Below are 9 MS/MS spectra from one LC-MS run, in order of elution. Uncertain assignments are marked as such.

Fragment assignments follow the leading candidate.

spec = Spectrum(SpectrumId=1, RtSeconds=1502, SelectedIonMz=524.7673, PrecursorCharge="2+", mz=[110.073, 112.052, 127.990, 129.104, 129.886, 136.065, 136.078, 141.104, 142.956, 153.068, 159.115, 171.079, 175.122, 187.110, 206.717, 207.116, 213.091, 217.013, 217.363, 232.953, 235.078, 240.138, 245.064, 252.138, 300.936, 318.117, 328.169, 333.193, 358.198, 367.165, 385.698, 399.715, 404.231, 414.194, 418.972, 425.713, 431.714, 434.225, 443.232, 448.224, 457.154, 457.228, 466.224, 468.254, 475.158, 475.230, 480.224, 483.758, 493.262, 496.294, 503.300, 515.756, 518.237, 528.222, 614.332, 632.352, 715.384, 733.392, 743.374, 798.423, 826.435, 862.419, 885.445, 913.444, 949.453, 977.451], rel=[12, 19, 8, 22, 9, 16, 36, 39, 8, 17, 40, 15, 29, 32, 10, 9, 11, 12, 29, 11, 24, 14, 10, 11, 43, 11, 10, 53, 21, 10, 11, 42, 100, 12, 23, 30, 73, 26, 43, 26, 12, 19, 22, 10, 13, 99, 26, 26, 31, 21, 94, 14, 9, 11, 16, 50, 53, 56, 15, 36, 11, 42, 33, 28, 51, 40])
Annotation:
m/z 175.122: y1
m/z 333.193: y3
m/z 404.231: y4
m/z 503.300: y5
m/z 715.384: y7
m/z 358.198: y7^2+
m/z 862.419: y8
m/z 431.714: y8^2+
m/z 949.453: y9
m/z 475.230: y9^2+
m/z 187.110: b2
m/z 614.332: y6-H2O
m/z 798.423: y8-CH4SO
m/z 399.715: y8-CH4SO^2+
m/z 443.232: y9-CH4SO^2+
m/z 466.224: y9-H2O^2+
m/z 528.222: b5-H2O
m/z 159.115: a2
m/z 515.756: parent-H2O^2+
m/z 213.091: internal-T(-h2o)E
m/z 235.078: internal-SM(ox)
m/z 318.117: internal-SM(ox)T(-h2o)
Peptide: VSM(ox)T(-h2o)EVAGTR (65%) / VSM(ox)TE(-h2o)VAGTR (25%)
Localization is not certain.

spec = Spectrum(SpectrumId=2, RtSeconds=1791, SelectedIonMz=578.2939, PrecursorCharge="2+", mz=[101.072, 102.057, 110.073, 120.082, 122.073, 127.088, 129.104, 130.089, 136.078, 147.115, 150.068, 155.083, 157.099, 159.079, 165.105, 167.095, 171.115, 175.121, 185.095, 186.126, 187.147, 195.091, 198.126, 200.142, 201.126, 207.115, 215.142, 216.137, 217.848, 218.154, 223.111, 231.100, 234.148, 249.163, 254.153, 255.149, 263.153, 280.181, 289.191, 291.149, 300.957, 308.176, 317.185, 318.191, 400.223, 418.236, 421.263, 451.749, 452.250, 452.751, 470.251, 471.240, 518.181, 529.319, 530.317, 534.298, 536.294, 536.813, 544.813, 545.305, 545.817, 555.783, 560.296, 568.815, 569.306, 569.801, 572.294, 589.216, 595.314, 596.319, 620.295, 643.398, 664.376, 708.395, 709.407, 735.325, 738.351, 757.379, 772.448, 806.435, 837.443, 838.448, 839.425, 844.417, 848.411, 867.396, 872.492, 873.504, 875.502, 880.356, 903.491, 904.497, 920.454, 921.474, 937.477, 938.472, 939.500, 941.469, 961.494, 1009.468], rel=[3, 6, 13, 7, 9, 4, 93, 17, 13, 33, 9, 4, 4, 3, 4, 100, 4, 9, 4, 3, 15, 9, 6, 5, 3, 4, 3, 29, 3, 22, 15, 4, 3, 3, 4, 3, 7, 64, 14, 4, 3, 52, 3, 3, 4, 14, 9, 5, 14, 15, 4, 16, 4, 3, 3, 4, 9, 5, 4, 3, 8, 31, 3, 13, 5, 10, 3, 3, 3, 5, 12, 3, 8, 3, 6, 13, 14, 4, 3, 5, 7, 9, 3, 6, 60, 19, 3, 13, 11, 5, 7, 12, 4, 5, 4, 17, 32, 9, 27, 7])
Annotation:
m/z 147.115: y1
m/z 218.154: y2
m/z 289.191: y3
m/z 418.236: y4
m/z 620.295: y6
m/z 735.325: y7
m/z 848.411: y8
m/z 961.494: y9
m/z 195.091: b1
m/z 308.176: b2
m/z 421.263: b3
m/z 536.294: b4
m/z 738.351: b6
m/z 867.396: b7
m/z 1009.468: b9
m/z 129.104: y1-H2O
m/z 130.089: y1-NH3
m/z 200.142: y2-H2O
m/z 201.126: y2-NH3
m/z 400.223: y4-H2O
m/z 167.095: a1
m/z 280.181: a2
m/z 102.057: imm. E
m/z 110.073: imm. H
Peptide: (cam)-HLIDSDEAAK (45%) / H(cam)LIDSDEAAK (40%)
Localization is not certain.

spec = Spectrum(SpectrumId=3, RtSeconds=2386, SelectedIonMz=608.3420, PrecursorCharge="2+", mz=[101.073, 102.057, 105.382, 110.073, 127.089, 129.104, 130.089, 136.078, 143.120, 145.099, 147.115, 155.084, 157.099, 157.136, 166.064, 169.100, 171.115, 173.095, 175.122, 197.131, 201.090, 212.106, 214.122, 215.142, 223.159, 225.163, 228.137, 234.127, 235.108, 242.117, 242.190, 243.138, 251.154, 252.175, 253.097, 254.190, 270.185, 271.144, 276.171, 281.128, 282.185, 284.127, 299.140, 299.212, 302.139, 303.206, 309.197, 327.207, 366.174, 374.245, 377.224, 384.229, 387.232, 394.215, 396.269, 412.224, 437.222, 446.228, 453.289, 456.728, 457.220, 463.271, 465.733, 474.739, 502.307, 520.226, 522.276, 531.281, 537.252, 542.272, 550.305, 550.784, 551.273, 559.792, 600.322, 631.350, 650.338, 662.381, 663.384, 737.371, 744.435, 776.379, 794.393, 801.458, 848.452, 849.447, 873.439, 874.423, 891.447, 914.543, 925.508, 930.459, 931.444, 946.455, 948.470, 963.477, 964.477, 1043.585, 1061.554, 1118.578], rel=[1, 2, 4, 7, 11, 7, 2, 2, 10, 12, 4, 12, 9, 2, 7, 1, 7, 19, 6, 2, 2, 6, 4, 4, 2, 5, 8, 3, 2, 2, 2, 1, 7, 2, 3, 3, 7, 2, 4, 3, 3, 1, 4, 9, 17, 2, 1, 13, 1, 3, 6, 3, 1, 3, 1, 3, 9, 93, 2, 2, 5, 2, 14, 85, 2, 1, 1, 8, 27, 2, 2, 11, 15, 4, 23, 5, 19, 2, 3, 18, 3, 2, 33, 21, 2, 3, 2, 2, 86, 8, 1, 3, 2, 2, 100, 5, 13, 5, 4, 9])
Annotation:
m/z 147.115: y1
m/z 303.206: y3
m/z 374.245: y4
m/z 502.307: y5
m/z 631.350: y6
m/z 744.435: y7
m/z 801.458: y8
m/z 914.543: y9
m/z 1043.585: y10
m/z 173.095: b2
m/z 302.139: b3
m/z 129.104: y1-H2O
m/z 130.089: y1-NH3
m/z 155.084: b2-H2O
m/z 284.127: b3-H2O
m/z 145.099: a2
m/z 101.073: imm. Q
m/z 102.057: imm. E
Peptide: TAEIGLEQAGVK (90%)
Elemental formula: C52H90N14O19
Calculated monoisotopic mass: 1214.6507 Da
Cleavages seen: 9 of 11

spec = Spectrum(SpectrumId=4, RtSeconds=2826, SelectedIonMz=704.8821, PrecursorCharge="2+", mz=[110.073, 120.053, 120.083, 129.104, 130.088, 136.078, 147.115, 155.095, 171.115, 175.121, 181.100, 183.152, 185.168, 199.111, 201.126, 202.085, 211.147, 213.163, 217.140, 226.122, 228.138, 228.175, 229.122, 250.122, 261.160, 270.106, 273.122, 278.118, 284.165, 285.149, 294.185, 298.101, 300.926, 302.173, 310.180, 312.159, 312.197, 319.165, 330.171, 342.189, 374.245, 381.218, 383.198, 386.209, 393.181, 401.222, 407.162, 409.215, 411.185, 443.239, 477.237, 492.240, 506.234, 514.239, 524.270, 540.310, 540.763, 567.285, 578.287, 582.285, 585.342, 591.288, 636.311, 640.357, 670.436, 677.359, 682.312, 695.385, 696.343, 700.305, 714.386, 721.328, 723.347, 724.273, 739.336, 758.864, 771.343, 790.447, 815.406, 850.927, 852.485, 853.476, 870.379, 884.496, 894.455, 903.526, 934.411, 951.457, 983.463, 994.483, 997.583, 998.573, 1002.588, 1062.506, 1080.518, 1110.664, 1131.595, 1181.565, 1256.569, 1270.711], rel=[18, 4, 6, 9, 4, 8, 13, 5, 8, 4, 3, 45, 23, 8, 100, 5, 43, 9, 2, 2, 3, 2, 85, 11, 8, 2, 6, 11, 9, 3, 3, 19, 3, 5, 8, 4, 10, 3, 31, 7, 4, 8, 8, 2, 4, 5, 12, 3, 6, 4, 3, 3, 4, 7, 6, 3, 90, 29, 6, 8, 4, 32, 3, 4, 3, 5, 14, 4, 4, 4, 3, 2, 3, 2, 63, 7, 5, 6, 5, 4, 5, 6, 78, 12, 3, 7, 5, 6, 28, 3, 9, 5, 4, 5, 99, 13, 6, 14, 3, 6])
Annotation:
m/z 175.121: y1
m/z 401.222: y3
m/z 585.342: y5
m/z 714.386: y6
m/z 884.496: y8
m/z 997.583: y9
m/z 1110.664: y10
m/z 1270.711: y11
m/z 298.101: b2
m/z 411.185: b3
m/z 524.270: b4
m/z 894.455: b8
m/z 393.181: b3-H2O
m/z 270.106: a2
m/z 695.385: parent-H2O^2+
m/z 110.073: imm. H
Peptide: HC(cam)LIGLEALPER with an M+1 precursor (80%)

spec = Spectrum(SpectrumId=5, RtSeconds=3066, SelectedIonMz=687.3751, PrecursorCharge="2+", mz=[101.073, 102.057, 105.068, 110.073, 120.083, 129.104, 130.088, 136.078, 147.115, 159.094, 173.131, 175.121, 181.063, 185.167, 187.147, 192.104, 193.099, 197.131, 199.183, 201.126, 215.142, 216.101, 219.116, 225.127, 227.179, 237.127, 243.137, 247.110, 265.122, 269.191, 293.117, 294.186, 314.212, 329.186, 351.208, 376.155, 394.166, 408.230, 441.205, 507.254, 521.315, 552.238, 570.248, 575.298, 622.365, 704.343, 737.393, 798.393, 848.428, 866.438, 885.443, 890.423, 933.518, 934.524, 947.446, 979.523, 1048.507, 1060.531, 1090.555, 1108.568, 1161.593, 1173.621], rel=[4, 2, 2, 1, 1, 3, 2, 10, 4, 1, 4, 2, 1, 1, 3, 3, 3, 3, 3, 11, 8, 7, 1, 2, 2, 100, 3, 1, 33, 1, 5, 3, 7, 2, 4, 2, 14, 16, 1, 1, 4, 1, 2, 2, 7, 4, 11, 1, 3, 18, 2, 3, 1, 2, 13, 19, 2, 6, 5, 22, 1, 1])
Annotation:
m/z 175.121: y1
m/z 575.298: y5
m/z 704.343: y6
m/z 890.423: y7
m/z 947.446: y8
m/z 1060.531: y9
m/z 1173.621: y10
m/z 201.126: b2
m/z 314.212: b3
m/z 173.131: a2
m/z 101.073: imm. Q
m/z 102.057: imm. E
m/z 159.094: imm. W
Peptide: SLILGWENSQAR (90%)
Elemental formula: C60H96N18O19
Calculated monoisotopic mass: 1372.7099 Da
Cleavages seen: 7 of 11

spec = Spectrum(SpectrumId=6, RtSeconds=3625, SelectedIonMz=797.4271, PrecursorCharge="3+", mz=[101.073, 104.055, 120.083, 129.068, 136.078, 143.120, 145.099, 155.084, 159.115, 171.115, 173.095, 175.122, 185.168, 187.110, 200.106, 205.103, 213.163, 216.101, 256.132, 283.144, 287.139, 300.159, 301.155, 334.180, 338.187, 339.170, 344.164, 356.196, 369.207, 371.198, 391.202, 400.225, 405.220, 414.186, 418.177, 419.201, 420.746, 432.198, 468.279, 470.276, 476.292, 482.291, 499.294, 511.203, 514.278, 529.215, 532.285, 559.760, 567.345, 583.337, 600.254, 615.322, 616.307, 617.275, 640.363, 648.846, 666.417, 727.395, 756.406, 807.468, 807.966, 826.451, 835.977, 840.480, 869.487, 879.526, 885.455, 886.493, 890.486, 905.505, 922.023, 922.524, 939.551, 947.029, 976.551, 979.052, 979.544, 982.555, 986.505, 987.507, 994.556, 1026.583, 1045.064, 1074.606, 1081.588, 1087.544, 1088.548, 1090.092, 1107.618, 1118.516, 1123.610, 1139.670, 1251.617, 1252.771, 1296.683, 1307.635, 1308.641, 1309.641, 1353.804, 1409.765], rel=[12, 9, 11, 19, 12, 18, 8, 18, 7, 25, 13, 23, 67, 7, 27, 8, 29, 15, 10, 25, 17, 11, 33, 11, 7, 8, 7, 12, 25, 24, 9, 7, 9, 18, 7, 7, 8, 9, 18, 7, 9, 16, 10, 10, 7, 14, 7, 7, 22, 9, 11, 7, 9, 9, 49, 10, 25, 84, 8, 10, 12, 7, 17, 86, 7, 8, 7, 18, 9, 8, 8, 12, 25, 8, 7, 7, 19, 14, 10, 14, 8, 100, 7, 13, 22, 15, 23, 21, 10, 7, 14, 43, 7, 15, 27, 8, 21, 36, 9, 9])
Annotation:
m/z 175.122: y1
m/z 482.291: y4
m/z 583.337: y5
m/z 640.363: y6
m/z 727.395: y7
m/z 840.480: y8
m/z 420.746: y8^2+
m/z 939.551: y9
m/z 470.276: y9^2+
m/z 1026.583: y10
m/z 1139.670: y11
m/z 1353.804: y13
m/z 807.468: y15^2+
m/z 835.977: y16^2+
m/z 922.023: y18^2+
m/z 979.052: y19^2+
m/z 129.068: b2
m/z 200.106: b3
m/z 301.155: b4
m/z 432.198: b5
m/z 617.275: b7
m/z 922.524: y9-NH3
m/z 283.144: b4-H2O
m/z 414.186: b5-H2O
m/z 529.215: b6-NH3
m/z 600.254: b7-NH3
m/z 1118.516: b12-H2O
m/z 101.073: a2
m/z 145.099: internal-AT-CO
m/z 155.084: internal-GP
m/z 159.115: internal-SV-CO
m/z 173.095: internal-AT
m/z 185.168: internal-VI-CO
m/z 187.110: internal-SV
m/z 213.163: internal-VI
m/z 216.101: internal-GTG
m/z 256.132: internal-TGP
m/z 287.139: internal-NAT
m/z 344.164: internal-NATG
m/z 419.201: internal-TGPY
m/z 104.055: imm. M
m/z 136.078: imm. Y
m/z 807.966: y15^2+ isotope
Peptide: GAATMNATGPYTLISVISGTGHIR with an M+2 precursor (95%) / GAATMN(deam)ATGPYTLISVISGTGHIR with an M+1 precursor (5%)
Either deamidation, or the instrument picked a heavier isotope.
Elemental formula: C103H170N30O33S
Calculated monoisotopic mass: 2387.2267 Da
Cleavages seen: 18 of 23

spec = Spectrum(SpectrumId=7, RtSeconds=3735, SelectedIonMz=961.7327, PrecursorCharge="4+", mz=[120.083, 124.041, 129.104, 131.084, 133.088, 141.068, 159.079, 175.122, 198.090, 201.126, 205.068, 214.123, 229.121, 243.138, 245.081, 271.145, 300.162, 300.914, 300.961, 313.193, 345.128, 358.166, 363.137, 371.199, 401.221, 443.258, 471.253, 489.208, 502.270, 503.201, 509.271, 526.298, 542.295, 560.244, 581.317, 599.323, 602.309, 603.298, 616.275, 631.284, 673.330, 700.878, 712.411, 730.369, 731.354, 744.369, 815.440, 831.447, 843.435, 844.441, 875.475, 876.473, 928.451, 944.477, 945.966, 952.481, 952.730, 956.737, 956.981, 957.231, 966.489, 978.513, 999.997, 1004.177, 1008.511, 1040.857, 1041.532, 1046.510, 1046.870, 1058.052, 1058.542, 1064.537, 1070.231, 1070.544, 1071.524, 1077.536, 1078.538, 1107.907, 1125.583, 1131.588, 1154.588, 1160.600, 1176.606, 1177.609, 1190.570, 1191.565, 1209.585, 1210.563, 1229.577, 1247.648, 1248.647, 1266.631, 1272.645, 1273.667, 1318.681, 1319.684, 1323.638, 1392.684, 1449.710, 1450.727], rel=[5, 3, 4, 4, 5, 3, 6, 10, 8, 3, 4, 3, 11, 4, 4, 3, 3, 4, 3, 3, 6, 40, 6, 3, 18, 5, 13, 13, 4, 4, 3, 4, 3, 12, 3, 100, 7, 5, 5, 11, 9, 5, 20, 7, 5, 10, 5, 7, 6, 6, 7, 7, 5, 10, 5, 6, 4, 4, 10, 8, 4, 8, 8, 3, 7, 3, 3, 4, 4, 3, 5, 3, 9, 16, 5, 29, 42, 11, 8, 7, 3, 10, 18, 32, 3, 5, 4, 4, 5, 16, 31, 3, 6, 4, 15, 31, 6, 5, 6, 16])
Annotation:
m/z 175.122: y1
m/z 831.447: y7
m/z 978.513: y8
m/z 1125.583: y9
m/z 1272.645: y10
m/z 700.878: y11^2+
m/z 944.477: y16^2+
m/z 1008.511: y17^2+
m/z 1058.052: y18^2+
m/z 1323.638: y23^2+
m/z 928.451: y24^3+
m/z 1046.510: y27^3+
m/z 1107.907: y29^3+
m/z 1131.588: y30^3+
m/z 1160.600: y31^3+
m/z 1209.585: y32^3+
m/z 159.079: b2
m/z 363.137: b4
m/z 999.997: y17-NH3^2+
m/z 141.068: b2-H2O
m/z 198.090: b3-H2O
m/z 345.128: b4-H2O
m/z 503.201: b6-H2O
m/z 616.275: b7-H2O
m/z 1247.648: b13-CH4SO
m/z 131.084: a2
m/z 956.737: parent-H2O^4+
m/z 956.981: parent-NH3^4+
m/z 120.083: imm. F
m/z 957.231: parent-NH3^4+ isotope
m/z 1248.647: b13-CH4SO isotope
Peptide: GTGM(ox)SALAQILHDEGETVQGSDIDKFFFTQNALER with an M+2 precursor (90%)
Elemental formula: C166H257N45O58S
Calculated monoisotopic mass: 3840.8265 Da
Cleavages seen: 17 of 34

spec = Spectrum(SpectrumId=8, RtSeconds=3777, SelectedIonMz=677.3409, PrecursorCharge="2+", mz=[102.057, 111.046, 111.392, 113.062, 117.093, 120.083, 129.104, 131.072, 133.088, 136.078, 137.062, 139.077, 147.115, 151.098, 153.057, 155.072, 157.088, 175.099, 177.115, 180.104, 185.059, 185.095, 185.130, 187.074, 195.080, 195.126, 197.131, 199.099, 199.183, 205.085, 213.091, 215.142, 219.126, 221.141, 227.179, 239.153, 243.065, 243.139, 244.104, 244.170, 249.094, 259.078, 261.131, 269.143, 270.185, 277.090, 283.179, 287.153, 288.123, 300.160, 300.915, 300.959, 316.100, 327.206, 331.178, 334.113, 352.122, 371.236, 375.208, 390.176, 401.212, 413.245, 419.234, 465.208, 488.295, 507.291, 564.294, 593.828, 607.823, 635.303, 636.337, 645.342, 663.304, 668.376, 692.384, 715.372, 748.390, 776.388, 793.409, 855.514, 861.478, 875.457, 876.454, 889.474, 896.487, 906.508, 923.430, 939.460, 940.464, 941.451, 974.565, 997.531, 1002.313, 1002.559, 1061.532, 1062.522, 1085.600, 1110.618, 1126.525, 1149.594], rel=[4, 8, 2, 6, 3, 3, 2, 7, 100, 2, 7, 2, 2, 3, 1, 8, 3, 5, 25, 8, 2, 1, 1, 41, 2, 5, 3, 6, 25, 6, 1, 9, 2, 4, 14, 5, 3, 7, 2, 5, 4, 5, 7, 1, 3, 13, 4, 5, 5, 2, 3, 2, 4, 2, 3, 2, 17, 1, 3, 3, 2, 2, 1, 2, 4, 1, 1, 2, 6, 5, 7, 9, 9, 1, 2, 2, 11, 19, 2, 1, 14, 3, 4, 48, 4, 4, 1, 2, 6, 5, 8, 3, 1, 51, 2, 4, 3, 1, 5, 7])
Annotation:
m/z 205.085: y2
m/z 352.122: y3
m/z 465.208: y4
m/z 227.179: b2
m/z 413.245: b4
m/z 663.304: b6
m/z 776.388: b7
m/z 889.474: b8
m/z 1002.559: b9
m/z 1149.594: b10
m/z 187.074: y2-H2O
m/z 288.123: y3-CH4SO
m/z 334.113: y3-H2O
m/z 401.212: y4-CH4SO
m/z 923.430: y8-H2O
m/z 1085.600: b10-CH4SO
m/z 199.183: a2
m/z 635.303: a6
m/z 748.390: a7
m/z 861.478: a8
m/z 974.565: a9
m/z 645.342: parent-CH4SO^2+
m/z 300.160: internal-LAD
m/z 390.176: internal-LM(ox)E
m/z 102.057: imm. E
Peptide: LLADPELLLM(ox)EG + an aluminium ion in place of three protons (+23.958 Da) (site open) (90%)

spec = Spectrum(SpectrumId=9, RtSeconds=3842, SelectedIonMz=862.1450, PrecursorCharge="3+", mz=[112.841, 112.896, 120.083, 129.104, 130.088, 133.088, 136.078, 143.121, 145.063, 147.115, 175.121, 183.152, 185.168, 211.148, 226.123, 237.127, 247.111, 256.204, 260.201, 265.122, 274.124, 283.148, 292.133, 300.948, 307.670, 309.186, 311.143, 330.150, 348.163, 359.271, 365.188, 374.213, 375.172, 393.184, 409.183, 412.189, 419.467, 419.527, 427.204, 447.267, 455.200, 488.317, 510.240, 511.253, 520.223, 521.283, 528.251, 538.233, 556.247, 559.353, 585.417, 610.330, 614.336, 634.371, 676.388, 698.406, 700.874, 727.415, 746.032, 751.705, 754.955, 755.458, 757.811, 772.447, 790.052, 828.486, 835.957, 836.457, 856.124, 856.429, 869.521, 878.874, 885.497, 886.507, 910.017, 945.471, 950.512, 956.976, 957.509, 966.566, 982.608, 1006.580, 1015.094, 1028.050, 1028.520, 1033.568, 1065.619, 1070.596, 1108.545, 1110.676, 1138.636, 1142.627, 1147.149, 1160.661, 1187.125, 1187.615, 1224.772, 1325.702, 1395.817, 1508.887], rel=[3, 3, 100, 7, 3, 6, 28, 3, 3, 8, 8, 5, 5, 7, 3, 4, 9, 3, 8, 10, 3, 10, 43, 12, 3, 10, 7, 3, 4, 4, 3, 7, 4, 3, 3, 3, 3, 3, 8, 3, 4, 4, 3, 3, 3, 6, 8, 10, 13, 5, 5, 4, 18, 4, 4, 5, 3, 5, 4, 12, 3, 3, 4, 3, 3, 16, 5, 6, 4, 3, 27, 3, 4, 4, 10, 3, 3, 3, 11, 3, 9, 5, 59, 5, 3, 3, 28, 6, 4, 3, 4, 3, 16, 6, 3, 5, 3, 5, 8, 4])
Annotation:
m/z 147.115: y1
m/z 260.201: y2
m/z 359.271: y3
m/z 488.317: y4
m/z 559.353: y5
m/z 869.521: y8
m/z 982.608: y9
m/z 1395.817: y13
m/z 698.406: y13^2+
m/z 1508.887: y14
m/z 754.955: y14^2+
m/z 828.486: y15^2+
m/z 910.017: y16^2+
m/z 966.566: y17^2+
m/z 1015.094: y18^2+
m/z 1065.619: y19^2+
m/z 1147.149: y20^2+
m/z 145.063: b2
m/z 292.133: b3
m/z 455.200: b4
m/z 556.247: b5
m/z 129.104: y1-H2O
m/z 130.088: y1-NH3
m/z 1006.580: y18-NH3^2+
m/z 1138.636: y20-NH3^2+
m/z 274.124: b3-H2O
m/z 538.233: b5-H2O
m/z 427.204: a4
m/z 528.251: a5
m/z 183.152: internal-PL-CO
m/z 211.148: internal-PL
m/z 237.127: internal-YT-CO
m/z 247.111: internal-YT-H2O
m/z 265.122: internal-YT
m/z 283.148: internal-FY-CO
m/z 311.143: internal-FY
m/z 374.213: internal-PLY
m/z 412.189: internal-FYT
m/z 521.283: internal-PLYF
m/z 610.330: internal-PNVAEV
m/z 634.371: internal-PLYFL
m/z 120.083: imm. F
m/z 136.078: imm. Y
m/z 755.458: y14^2+ isotope
Peptide: SGFYTPLYFLGNNKLPNVAEVIK (99%)
Elemental formula: C123H186N28O33
Calculated monoisotopic mass: 2583.3737 Da
Cleavages seen: 16 of 22

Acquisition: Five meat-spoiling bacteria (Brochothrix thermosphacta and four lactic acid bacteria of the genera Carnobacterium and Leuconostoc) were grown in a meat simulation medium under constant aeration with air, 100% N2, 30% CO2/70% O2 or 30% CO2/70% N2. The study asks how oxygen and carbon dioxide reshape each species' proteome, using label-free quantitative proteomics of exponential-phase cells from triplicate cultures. Sample conditions: material: bacterial cells; medium: meat simulation medium; time: exponential growth phase. The sample was digested using trypsin. The instrument was Q Exactive HF-X, and the fragmentation method was HCD.